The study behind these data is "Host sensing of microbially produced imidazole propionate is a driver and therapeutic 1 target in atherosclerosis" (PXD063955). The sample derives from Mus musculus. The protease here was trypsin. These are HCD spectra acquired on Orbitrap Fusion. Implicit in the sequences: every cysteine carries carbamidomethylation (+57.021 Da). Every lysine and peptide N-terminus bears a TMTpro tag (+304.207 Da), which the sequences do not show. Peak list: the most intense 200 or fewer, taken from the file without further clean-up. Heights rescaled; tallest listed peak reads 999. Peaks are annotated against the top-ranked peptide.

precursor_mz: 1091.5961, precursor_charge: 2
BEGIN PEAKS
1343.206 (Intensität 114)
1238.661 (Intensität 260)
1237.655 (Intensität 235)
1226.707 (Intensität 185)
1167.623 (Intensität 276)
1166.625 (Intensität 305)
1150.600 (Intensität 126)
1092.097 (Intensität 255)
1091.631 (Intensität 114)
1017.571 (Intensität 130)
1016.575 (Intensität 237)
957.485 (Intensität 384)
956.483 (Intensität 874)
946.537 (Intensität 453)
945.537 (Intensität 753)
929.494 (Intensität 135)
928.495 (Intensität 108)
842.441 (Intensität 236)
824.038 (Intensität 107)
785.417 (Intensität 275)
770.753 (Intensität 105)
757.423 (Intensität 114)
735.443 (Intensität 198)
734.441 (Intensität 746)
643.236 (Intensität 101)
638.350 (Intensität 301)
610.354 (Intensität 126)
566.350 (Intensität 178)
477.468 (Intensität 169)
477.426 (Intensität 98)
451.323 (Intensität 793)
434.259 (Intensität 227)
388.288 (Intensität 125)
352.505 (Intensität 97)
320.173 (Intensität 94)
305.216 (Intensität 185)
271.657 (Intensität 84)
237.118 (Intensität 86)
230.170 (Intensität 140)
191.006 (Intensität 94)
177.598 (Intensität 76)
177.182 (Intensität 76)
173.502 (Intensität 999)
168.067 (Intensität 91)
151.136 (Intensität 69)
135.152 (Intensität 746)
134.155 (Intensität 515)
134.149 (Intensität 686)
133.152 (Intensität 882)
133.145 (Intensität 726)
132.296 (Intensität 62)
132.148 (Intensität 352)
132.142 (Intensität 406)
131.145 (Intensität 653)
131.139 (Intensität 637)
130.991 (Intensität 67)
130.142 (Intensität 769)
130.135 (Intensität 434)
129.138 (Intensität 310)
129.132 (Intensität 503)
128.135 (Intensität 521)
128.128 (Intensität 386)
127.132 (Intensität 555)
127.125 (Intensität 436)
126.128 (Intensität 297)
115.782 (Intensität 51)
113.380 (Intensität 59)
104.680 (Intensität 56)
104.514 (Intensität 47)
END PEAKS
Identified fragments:
y1: 451.32
y2: 566.35
y4: 734.44
y6: 945.54
y7: 1016.58
y9: 1226.71
b1: 434.26
b3: 638.35
b4: 785.42
b5: 842.44
b6: 956.48
b8: 1166.63
b9: 1237.66
a3: 610.35
a4: 757.42
a6: 928.50
cleaved tag: 305.22
reporter ion: 126.13
reporter ion: 127.13
reporter ion: 127.13
reporter ion: 128.13
reporter ion: 128.14
reporter ion: 129.13
reporter ion: 129.14
reporter ion: 130.14
reporter ion: 130.14
reporter ion: 131.14
reporter ion: 131.15
reporter ion: 132.14
reporter ion: 132.15
reporter ion: 133.15
reporter ion: 133.15
reporter ion: 134.15
reporter ion: 134.16
reporter ion: 135.15
y4 13C: 735.44
y6 13C: 946.54
b6 13C: 957.49
y7 13C: 1017.57
b8 13C: 1167.62
b9 13C: 1238.66
Best candidate: EGFFGNPLAPNPADK [very strong]
PTMs: only the fixed ones | Chemical formula: C88[13C]14H154N20[15N]4O28 | Precursor mass error: +2.8 ppm | Matched intensity: 82% | Cleavages seen: 10 of 14 | Source protein: Laminin subunit gamma-1 (Lamc1, P02468) | Organism: Mus musculus | Measured neutral mass: 2181.178 Da